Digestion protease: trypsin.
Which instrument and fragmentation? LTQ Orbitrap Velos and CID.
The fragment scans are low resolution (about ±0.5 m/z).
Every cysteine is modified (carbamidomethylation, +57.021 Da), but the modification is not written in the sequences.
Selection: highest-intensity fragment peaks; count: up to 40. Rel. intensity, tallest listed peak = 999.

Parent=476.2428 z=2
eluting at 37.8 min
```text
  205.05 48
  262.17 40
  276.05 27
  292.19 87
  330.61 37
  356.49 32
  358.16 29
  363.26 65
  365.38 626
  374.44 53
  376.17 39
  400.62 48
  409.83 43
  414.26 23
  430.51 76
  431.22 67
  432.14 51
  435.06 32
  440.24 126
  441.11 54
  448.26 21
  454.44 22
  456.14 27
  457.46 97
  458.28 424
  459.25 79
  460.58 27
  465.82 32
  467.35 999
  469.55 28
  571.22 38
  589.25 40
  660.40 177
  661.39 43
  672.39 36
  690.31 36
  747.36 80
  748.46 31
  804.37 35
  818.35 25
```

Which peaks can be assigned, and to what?
467.35 precursor-H2O++
365.38 y7-H2O++
660.40 y6+
292.19 b3+
747.36 y7+
363.26 y3+
205.05 b2+
661.39 y6+ isotope
589.25 b6+
262.17 y2+
571.22 b6-H2O+
690.31 b7+
672.39 b7-H2O+
804.37 y8+
748.46 y7+ isotope
818.35 b8+

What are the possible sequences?
FGSPTVTKD (prob. 99%)